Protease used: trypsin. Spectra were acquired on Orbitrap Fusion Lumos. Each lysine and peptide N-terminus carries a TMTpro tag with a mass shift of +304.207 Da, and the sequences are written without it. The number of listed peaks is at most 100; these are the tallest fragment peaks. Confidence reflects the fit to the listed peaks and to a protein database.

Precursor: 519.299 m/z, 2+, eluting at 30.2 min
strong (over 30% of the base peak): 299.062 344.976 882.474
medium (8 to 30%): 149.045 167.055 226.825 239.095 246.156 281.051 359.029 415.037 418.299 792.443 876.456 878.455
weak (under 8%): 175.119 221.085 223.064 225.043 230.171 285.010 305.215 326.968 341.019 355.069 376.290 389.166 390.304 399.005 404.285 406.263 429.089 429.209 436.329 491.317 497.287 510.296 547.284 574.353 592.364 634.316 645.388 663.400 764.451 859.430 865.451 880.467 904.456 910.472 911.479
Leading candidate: VSTAEAR
ID confidence: 90%
Bonds covered: 6 of 6; Precursor neutral mass: 1036.583 Da
Fragment assignments: 175.119 (y1) | 246.156 (y2) | 305.215 (tag ion) | 376.290 (a1) | 404.285 (b1) | 429.209 (y4-17) | 491.317 (b2) | 510.296 (precursor-18^2) | 547.284 (y5) | 574.353 (b3-18) | 592.364 (b3) | 634.316 (y6) | 645.388 (b4-18) | 663.400 (b4) | 764.451 (a5) | 792.443 (b5)